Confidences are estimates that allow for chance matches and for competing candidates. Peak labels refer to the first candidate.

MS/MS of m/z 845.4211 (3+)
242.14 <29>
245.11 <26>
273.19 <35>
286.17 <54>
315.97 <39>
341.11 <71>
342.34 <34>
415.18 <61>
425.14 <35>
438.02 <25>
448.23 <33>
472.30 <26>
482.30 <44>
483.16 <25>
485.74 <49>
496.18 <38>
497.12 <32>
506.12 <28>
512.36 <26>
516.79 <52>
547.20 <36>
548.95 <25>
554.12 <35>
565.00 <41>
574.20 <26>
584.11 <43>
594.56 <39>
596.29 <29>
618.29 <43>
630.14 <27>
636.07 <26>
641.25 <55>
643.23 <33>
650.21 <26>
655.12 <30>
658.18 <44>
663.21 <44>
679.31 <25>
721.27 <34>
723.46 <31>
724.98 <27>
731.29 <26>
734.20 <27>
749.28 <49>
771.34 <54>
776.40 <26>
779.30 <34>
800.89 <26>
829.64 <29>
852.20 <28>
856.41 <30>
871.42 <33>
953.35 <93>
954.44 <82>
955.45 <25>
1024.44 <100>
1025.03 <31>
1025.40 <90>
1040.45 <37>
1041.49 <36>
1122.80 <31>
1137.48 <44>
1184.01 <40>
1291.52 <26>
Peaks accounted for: y5 (547.20); y6 +A (618.29); y7 +M (749.28); y9 +GF (953.35); y10 +A (1024.44); y11 +L (1137.48); b8 (771.34); b11 +VVA (1040.45); b13++ +DE (643.23); y7-H2O (731.29); b6-NH3 (596.29)
Sequences that fit: {"IPTADN(deam)ASVVADEILAGFMAGSIDR": "likely, 75%", "none of these": "long shot, 25%"}
Precursor neutral mass: 2533.241 Da

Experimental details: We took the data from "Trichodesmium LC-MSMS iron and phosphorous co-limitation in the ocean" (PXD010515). Species: Trichodesmium erythraeum IMS101. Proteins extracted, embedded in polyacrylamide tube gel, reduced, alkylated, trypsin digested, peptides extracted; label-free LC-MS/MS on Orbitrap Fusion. Conditions of this sample: strain: IMS101. The digest was prepared with trypsin. The instrument in this experiment was Orbitrap Fusion. Low-resolution MS/MS; allow 0.5 m/z on fragment masses.